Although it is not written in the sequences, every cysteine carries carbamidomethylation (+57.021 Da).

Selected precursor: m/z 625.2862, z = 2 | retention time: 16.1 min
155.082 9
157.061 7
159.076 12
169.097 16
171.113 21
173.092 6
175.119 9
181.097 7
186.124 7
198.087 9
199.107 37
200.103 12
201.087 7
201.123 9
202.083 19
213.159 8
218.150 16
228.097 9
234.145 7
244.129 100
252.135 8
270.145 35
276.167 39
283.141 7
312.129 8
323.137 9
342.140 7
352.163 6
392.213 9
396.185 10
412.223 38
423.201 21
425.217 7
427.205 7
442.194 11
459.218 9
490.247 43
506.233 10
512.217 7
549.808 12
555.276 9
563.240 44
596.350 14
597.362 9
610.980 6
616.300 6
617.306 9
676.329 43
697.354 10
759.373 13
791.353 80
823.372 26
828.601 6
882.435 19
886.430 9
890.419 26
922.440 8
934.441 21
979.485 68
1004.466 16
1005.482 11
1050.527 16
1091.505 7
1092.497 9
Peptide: GTSNVDLGDDTR (0.99)
Modified residues: none | Formula: C48H80N16O23 | Share of listed intensity explained: 29% | Bonds covered: 8 of 11
Peak labels:
159.076 b2
175.119 y1
228.097 b3-H2O
276.167 y2
342.140 b4-H2O
396.185 y7++
442.194 b5-NH3
459.218 b5
563.240 y5
676.329 y6
791.353 y7
890.419 y8
1004.466 y9
1091.505 y10

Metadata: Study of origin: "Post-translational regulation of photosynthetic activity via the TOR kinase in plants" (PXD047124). Sample species: Nicotiana benthamiana. The sample: material: leaf; treatment: biotin labelling; time: 30 min; extract: streptavidin enrichment of biotinylated proteins. Proteolysis was carried out with trypsin. The fragmentation method was HCD, and the measurements were made on Q Exactive.